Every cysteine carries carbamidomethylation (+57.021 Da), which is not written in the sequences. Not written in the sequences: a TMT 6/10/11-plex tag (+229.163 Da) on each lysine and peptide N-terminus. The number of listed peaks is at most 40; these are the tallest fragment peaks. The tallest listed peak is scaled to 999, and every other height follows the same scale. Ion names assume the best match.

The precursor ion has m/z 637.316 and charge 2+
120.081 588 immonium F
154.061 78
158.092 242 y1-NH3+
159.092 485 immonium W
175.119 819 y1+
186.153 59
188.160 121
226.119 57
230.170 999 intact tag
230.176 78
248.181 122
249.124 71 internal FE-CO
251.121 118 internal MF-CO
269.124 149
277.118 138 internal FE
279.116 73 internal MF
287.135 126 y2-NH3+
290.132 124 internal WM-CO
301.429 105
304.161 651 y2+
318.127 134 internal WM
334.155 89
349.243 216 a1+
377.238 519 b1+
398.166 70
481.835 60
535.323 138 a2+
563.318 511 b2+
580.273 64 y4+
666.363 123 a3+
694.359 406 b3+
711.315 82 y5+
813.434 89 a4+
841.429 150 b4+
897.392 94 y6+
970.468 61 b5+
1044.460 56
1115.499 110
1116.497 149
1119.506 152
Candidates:
1. FWMFEER - near certain, 99%
Mods: only the fixed ones | Theoretical neutral mass: 1272.6164 Da | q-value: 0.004 | Precursor neutral mass: 1272.617 Da | Cleavage: one end was not made by the enzyme | Order not fixed by the main ion series: none

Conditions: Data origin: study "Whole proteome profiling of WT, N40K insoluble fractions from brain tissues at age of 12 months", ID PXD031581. The sample was prepared from Mus musculus. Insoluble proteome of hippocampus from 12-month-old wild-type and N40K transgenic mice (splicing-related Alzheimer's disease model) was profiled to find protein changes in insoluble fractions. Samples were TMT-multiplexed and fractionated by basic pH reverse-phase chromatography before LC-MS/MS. Proteins were digested with trypsin. Peptides were fragmented with HCD and the spectra were recorded on Q Exactive HF.